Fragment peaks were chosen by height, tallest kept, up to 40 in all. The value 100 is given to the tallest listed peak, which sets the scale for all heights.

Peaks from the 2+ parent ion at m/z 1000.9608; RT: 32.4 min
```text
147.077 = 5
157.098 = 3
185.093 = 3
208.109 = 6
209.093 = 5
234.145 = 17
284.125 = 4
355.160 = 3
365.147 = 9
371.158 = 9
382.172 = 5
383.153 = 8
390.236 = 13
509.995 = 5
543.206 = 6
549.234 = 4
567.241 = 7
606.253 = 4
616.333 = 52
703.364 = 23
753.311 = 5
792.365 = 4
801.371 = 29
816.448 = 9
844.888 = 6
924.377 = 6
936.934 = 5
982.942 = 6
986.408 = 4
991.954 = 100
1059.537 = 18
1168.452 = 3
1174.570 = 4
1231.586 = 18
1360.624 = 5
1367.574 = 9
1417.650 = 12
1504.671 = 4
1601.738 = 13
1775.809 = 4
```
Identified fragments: 234.145 [y2], 390.236 [y4], 616.333 [y6], 703.364 [y7], 816.448 [y8], 1059.537 [y11], 1174.570 [y12], 1231.586 [y13], 1360.624 [y14], 1417.650 [y15], 1504.671 [y16], 1601.738 [y17], 801.371 [y17++], 844.888 [y18++], 1775.809 [y19], 936.934 [y20++], 792.365 [y17-H2O++], 208.109 [b2-H2O], 209.093 [b2-NH3], 382.172 [b4-H2O], 383.153 [b4-NH3], 567.241 [b6-NH3], 753.311 [b8-NH3], 924.377 [b10-H2O], 1168.452 [b13-NH3], 1367.574 [b15-H2O], 991.954 [precursor-H2O++], 157.098 [int. GV], 185.093 [int. PS], 284.125 [int. PQ(+0.98)G], 371.158 [int. PSGE], 543.206 [int. PSGEGD]
Plausible peptides:
- QPSSPSGEGDGGELSPQ(+0.98)GVSK | very high
Mods: deamidation on Q17 | Formula: C81H129N23O36 | Error: +5.0 ppm | Intensity explained: 91% | Bond coverage: 15 of 20 | Protein match: Raftlin (RFTN1, Q14699) | Residues: 236-256 | Taxon: Homo sapiens | Measured neutral mass: 1999.907 Da | Stretches of unproven order: G11-E13, P16-Q17, G18-V19, S20-K21

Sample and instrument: Taxonomy: Homo sapiens. The digest was prepared with trypsin. Precursors were fragmented using HCD.